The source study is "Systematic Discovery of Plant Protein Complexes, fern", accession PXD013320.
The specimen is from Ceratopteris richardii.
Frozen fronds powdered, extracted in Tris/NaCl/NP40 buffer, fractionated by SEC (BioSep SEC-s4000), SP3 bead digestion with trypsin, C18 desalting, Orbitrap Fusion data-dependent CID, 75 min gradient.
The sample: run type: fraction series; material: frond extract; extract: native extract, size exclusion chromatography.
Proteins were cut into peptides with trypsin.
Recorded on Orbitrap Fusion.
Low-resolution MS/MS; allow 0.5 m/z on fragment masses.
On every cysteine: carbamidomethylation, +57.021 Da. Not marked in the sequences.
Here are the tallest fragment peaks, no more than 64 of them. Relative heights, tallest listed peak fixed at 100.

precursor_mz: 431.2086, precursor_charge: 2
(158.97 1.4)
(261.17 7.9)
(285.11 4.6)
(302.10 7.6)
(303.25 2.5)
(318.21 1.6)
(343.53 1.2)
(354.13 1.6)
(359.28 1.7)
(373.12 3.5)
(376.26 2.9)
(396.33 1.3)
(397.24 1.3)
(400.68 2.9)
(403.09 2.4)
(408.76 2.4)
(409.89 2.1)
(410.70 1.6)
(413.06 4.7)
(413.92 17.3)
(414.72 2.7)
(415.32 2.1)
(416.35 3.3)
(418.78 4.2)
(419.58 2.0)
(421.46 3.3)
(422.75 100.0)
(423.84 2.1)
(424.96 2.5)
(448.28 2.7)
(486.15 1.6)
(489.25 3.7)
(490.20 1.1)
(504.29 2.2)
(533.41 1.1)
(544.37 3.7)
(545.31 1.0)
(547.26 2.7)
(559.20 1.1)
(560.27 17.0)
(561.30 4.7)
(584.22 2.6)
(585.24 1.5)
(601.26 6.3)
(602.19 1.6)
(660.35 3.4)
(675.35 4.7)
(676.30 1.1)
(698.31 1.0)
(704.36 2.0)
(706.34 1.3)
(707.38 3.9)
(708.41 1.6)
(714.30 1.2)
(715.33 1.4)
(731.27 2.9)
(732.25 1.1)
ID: WDAIDNK (confidence 99%)
Chemical formula: C38H56N10O13
Calculated monoisotopic mass: 860.4028 Da
Explained intensity: 23%
Bonds covered: 5 of 6
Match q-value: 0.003
Protein's organism: Ceratopteris richardii
Explained peaks: 261.17 y2; 376.26 y3; 489.25 y4; 560.27 y5; 675.35 y6; 302.10 b2; 373.12 b3; 601.26 b5; 490.20 y4 isotope; 561.30 y5 isotope; 602.19 b5 isotope; 676.30 y6 isotope